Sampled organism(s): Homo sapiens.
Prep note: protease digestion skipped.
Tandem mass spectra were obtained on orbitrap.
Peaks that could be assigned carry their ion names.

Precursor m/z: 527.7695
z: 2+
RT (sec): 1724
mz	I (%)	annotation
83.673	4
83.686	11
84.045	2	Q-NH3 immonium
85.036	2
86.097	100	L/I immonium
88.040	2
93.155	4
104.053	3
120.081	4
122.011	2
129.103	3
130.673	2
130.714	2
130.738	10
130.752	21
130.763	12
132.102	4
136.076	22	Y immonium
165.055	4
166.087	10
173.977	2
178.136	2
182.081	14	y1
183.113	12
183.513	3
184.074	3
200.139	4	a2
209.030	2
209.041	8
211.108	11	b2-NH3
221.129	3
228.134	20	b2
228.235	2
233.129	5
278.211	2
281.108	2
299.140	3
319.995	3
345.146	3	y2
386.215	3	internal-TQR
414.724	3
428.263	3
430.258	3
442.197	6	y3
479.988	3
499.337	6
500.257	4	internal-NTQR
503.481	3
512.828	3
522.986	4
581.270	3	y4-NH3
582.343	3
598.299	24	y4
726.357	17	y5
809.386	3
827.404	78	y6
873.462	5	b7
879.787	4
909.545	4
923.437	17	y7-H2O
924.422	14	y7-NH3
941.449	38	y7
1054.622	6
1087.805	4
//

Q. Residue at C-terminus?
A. That is tyrosine (Y).

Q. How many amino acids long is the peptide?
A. The peptide has 8 residues.

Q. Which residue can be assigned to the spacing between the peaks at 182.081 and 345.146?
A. For a gap of 163.065, the match is tyrosine (Y), with residue mass 163.063.

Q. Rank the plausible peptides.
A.
- LNTQRPYY (high, 99%)

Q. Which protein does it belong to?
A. TYRO protein tyrosine kinase-binding protein (TYROBP, O43914), residues 105 to 112.